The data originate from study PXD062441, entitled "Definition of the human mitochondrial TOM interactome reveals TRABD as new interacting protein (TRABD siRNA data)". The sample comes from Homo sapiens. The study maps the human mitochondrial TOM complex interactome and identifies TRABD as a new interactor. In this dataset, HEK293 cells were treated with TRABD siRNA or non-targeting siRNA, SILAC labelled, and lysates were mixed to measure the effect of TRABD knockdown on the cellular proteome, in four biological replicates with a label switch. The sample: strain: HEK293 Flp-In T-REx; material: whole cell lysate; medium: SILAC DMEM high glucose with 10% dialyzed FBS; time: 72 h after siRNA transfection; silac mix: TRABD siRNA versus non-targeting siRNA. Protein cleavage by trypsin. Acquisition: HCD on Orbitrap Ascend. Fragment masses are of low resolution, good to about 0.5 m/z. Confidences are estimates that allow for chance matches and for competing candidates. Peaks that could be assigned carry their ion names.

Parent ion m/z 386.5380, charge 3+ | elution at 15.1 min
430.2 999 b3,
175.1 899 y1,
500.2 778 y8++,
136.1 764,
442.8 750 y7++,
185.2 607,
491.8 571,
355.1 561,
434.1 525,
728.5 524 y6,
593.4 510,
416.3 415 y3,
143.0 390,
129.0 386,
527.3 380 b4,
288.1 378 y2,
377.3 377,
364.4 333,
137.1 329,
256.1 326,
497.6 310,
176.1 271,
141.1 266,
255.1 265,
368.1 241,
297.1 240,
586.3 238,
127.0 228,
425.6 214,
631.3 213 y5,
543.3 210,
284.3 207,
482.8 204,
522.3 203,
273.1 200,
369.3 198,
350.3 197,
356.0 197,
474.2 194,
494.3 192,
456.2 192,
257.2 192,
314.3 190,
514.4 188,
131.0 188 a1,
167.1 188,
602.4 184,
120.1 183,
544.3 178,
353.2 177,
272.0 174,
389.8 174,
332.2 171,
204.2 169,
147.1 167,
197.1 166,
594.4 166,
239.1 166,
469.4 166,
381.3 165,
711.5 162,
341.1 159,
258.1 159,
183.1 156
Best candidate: (cam)-TDRPSQQLR (moderate, 75%)
Observed mass: 1156.592 Da